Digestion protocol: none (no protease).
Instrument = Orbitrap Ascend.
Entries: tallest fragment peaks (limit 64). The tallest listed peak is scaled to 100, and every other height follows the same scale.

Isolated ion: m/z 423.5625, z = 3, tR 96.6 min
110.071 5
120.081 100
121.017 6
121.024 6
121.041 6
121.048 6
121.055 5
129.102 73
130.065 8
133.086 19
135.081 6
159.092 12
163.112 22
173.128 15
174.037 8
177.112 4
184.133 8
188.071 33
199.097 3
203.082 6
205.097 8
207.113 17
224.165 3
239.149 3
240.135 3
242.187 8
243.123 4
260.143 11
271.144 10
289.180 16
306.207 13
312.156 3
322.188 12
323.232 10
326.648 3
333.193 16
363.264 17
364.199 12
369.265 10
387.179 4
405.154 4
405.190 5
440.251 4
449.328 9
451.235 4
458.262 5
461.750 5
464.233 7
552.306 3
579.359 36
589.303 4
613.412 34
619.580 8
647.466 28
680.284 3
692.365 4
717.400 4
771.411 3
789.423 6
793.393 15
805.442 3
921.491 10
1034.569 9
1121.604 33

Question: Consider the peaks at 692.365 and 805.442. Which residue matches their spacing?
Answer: The residue matching the gap of 113.077 is leucine or isoleucine (L/I), residue mass 113.084.

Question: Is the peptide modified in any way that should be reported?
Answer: No, nothing to report.

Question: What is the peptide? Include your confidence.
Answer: FSLKESIMKW
P(correct): 0.99

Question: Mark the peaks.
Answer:
120.081,imm(F)
159.092,imm(W)
205.097,y_1
207.113,a_2
333.193,y_2
458.262,internal-SLKE
464.233,y_3
552.306,y_9-H2O++
692.365,b_6
793.393,y_6
805.442,b_7
921.491,y_7
1034.569,y_8
1121.604,y_9

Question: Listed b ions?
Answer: b6 and b7.

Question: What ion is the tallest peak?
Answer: m/z 120.081, ion imm(F), the immonium ion of phenylalanine.

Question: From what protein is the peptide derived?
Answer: Serine-protein kinase ATM (ATM, Q13315), residues 570 to 579.

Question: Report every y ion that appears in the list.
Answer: y1, y2, y3, y6, y7, y8 and y9.